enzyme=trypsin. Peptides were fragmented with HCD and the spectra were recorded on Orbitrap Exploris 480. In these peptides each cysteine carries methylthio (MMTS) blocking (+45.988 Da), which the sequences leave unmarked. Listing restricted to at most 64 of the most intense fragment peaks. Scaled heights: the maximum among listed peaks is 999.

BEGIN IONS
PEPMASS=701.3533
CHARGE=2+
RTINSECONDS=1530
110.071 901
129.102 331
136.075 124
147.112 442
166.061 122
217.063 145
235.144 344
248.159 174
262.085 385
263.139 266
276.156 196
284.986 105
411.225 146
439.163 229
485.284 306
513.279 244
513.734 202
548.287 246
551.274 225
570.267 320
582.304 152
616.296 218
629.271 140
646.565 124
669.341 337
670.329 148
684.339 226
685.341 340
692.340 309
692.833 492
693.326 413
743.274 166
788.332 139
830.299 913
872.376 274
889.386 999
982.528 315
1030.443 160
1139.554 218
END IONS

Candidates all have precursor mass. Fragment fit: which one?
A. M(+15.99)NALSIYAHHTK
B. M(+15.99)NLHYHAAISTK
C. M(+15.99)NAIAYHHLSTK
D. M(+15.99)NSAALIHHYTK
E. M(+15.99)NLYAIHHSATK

D. Count of matched b and y ions: 3 for A, 3 for B, 3 for C, 7 for D and 3 for E.

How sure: near certain
Interpreted peaks: [(110.071, "imm. H"), (129.102, "y1-H2O"), (136.075, "imm. Y"), (147.112, "y1"), (248.159, "y2"), (262.085, "b2"), (411.225, "y3"), (548.287, "y4"), (551.274, "int IHHY"), (685.341, "y5"), (692.340, "precursor-H2O 2+"), (692.833, "precursor-NH3 2+"), (982.528, "y8")]